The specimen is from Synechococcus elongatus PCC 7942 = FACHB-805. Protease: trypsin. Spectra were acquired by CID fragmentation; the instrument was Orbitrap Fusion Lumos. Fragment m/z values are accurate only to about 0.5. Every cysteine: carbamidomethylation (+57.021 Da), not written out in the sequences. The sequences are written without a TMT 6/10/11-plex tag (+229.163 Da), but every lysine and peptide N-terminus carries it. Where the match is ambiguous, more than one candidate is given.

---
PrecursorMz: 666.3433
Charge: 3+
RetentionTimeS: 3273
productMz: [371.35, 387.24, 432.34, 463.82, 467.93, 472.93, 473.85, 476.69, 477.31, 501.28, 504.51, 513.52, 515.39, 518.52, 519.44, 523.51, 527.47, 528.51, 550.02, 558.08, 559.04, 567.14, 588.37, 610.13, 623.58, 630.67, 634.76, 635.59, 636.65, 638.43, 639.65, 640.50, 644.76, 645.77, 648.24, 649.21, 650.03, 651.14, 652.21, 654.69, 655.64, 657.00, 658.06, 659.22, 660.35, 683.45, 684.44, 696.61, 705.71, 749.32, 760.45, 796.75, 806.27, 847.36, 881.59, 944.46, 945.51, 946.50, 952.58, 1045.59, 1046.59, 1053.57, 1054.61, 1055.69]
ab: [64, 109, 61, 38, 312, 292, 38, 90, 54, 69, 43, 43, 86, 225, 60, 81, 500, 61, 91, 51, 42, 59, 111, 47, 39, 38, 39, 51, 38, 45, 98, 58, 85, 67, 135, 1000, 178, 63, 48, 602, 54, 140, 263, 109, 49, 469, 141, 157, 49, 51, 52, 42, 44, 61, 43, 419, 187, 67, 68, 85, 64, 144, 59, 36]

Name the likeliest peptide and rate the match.
SPTPAPTATPSTASNPDR
Reliability: almost certain, 99%

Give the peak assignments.
387.24 y3, 472.93 y9²⁺, 501.28 y4, 515.39 b3, 518.52 b9-H2O²⁺, 523.51 y10²⁺, 527.47 b9²⁺, 550.02 y11-H2O²⁺, 588.37 y5, 658.06 y13²⁺, 683.45 b5, 684.44 b5 iso1, 696.61 b13-H2O²⁺, 760.45 y7, 847.36 y8, 881.59 b7, 944.46 y9, 945.51 y9 iso1, 952.58 b8, 1045.59 y10, 1046.59 y10 iso1, 1053.57 b9, 1054.61 b9 iso1